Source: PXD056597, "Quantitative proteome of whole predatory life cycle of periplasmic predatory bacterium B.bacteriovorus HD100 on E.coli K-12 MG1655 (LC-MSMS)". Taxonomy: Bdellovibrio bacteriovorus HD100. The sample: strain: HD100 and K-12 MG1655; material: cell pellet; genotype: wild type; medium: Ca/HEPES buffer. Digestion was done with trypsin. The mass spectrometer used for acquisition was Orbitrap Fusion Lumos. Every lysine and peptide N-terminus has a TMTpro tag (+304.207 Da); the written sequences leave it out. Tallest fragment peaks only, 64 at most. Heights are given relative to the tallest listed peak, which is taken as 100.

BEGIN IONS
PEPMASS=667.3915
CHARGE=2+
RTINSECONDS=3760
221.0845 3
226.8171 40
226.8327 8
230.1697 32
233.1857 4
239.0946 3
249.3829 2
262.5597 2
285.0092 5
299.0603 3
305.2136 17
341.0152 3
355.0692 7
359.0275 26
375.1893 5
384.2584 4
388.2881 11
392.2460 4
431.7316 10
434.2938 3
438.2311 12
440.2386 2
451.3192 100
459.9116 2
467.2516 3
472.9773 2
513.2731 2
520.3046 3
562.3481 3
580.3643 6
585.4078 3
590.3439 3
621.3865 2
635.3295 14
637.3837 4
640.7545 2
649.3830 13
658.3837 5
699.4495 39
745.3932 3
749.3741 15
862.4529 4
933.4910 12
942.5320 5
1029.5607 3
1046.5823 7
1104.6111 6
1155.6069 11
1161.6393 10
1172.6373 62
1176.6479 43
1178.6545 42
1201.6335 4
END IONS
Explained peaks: 305.2136 [tag ion], 384.2584 [y(3)-NH3], 392.2460 [b(1)], 520.3046 [b(3)], 585.4078 [y(5)], 635.3295 [b(4)], 658.3837 [parent-H2O++], 699.4495 [y(6)], 749.3741 [b(5)], 862.4529 [b(6)], 933.4910 [b(7)], 942.5320 [y(9)], 1029.5607 [b(8)-NH3], 1046.5823 [b(8)]
Suggested sequence: SGADNLALLR
How sure: confident, 99%
PTMs: only the fixed ones | Precursor mass error: -0.1 ppm | Explained intensity: 21% | Species: Bdellovibrio bacteriovorus | Measured neutral mass: 1332.768 Da | Stretches of unproven order: G2-A3, L9-R10